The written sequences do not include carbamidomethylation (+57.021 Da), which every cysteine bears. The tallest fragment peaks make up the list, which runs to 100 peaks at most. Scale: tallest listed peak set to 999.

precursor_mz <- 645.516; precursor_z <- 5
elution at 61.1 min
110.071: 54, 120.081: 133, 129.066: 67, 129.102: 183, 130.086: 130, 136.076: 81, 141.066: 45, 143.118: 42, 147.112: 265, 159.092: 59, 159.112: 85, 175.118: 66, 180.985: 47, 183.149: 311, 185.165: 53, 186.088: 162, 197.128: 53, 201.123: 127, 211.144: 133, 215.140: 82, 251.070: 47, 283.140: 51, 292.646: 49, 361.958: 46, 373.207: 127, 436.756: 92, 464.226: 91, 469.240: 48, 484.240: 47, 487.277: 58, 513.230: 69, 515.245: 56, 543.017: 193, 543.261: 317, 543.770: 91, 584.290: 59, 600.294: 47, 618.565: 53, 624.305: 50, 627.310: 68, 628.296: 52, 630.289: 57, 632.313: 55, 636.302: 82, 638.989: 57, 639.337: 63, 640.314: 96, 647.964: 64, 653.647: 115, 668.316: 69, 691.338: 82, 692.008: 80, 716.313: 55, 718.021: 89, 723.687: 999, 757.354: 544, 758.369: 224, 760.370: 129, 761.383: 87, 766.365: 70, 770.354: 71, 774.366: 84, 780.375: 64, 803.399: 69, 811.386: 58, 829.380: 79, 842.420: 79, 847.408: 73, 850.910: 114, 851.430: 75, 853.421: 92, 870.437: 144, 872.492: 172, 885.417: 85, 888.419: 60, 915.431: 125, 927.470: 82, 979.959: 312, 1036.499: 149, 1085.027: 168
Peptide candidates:
1. VPMNTVDLGQPIEEWRDLQGGEKEEPEK | 90%
Mods: none; Calculated monoisotopic mass: 3222.5503 Da; Explained intensity: 56%; Bond coverage: 13 of 27; Neutral mass: 3222.544 Da; Residues the ladder does not order: V1-P2, M3-T5, V6-D7, W15-G21, E22-E25, P26-E27
Explained peaks: 723.69 -> y18+++, 757.35 -> b7+, 543.26 -> b5+, 979.96 -> y16++, 183.15 -> PI-CO internal, 147.11 -> y1+, 129.10 -> y1-H2O+, 1085.03 -> y18++, 186.09 -> GQ internal, 1036.50 -> y17++, 870.44 -> b8+, 211.14 -> PI internal, 130.09 -> y1-NH3+, 201.12 -> TV internal, 373.21 -> y3+, 915.43 -> y15++, 653.65 -> y16+++, 850.91 -> y14++, 853.42 -> b8-NH3+, 464.23 -> y8-H2O++, 927.47 -> b9+, 691.34 -> y17+++, 766.37 -> y19+++, 888.42 -> y7+, 159.09 -> imm W, 197.13 -> b2+, 283.14 -> GQP internal, 484.24 -> y4-H2O+

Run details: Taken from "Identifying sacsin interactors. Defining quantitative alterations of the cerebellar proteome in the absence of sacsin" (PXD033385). Organisms in this study: Homo sapiens and Mus musculus. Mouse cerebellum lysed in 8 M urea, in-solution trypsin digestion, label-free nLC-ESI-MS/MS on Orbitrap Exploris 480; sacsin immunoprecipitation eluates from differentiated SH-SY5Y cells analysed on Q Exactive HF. Protease: trypsin. The fragments were produced by HCD.